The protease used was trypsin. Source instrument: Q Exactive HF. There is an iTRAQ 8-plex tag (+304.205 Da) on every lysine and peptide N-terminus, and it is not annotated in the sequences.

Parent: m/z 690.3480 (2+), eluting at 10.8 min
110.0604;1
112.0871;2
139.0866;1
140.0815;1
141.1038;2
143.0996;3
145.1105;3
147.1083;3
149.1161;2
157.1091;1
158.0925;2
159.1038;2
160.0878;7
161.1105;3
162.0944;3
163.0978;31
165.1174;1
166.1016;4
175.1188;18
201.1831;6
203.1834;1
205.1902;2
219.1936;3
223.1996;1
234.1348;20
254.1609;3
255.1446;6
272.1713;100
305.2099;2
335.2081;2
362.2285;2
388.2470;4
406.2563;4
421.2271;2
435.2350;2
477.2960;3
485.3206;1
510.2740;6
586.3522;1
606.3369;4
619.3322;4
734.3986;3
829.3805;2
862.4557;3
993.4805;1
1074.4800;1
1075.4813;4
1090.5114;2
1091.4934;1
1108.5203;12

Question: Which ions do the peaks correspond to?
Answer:
y2 272.1713
y1 175.1188
b7 1108.5203
y2-NH3 255.1446
b3 606.3369
b1 406.2563
y2-H2O 254.1609
b2 477.2960
b4 734.3986
b5 862.4557
intact tag 305.2099
Imm-R-NH3 112.0871
b7-H2O 1090.5114
y1-NH3 158.0925
b7-NH3 1091.4934
y1-H2O 157.1091

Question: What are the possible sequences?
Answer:
  TAEQQMDPR: 99%

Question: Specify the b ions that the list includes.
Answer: b1, b2, b3, b4, b5 and b7.

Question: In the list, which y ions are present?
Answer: y1 and y2.

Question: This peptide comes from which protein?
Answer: Prion protein b (A0A3Q1I2H7), residues 441 to 449.